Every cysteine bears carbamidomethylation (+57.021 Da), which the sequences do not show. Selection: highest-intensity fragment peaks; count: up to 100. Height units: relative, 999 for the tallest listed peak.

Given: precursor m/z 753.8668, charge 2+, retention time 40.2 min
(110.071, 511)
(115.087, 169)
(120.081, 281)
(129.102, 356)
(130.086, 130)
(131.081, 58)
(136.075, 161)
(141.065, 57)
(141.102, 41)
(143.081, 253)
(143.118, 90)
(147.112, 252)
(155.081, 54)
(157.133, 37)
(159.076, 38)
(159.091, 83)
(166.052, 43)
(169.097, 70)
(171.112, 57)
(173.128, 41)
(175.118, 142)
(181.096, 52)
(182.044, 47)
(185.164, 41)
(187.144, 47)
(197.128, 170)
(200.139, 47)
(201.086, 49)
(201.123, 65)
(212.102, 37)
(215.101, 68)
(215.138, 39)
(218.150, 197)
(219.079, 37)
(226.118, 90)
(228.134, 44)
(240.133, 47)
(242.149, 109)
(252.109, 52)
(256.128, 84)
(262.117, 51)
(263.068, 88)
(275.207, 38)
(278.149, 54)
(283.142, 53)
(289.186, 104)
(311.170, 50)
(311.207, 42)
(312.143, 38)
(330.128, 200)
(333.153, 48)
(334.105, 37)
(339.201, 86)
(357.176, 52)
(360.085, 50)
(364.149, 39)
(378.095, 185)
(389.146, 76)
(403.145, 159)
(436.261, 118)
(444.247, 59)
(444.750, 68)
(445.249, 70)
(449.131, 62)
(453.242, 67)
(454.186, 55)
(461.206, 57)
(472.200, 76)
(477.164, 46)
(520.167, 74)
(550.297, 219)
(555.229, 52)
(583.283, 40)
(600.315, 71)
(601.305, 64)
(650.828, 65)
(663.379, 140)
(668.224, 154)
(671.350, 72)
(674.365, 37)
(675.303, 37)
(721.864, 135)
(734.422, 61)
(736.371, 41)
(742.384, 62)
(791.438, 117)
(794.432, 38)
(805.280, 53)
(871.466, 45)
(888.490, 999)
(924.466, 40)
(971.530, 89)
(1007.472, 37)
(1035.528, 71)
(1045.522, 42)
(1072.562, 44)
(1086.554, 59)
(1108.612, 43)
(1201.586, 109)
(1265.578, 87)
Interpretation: AAVDDM(ox)PGAINFAAK (99%)
Modified residues: oxidation on M6 | Theoretical neutral mass: 1505.7184 Da | Intensity explained: 54% | Bonds covered: 12 of 14 | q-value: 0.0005 | Organism: Phaeodactylum tricornutum | Order not shown by the fragments: N11-F12
Assigned peaks:
a2 115.087
imm(F) 120.081
y1-18 129.102
y1-17 130.086
b2 143.081
y1 147.112
y2-18 200.139
y2-17 201.123
y2 218.150
PGA internal 226.118
b3 242.149
y3 289.186
VDD internal 330.128
NFA internal 333.153
PGAI internal 339.201
b4 357.176
DDM(ox) internal 378.095
y9^2 444.750
y9^2 iso1 445.249
PGAIN internal 453.242
b5 472.200
VDDM(ox) internal 477.164
y5 550.297
PGAINF internal 600.315
y6 663.379
prec-64^2 721.864
y7 734.422
y8 791.438
y9-17 871.466
y9 888.490
y10-64 971.530
b11-64 1007.472
y10 1035.528
y11-64 1086.554
y12-64 1201.586
y12 1265.578

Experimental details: The sample was prepared from Phaeodactylum tricornutum. Recorded for this sample: material: cells. Proteolysis: trypsin. Mass spectrometer: Q Exactive Plus.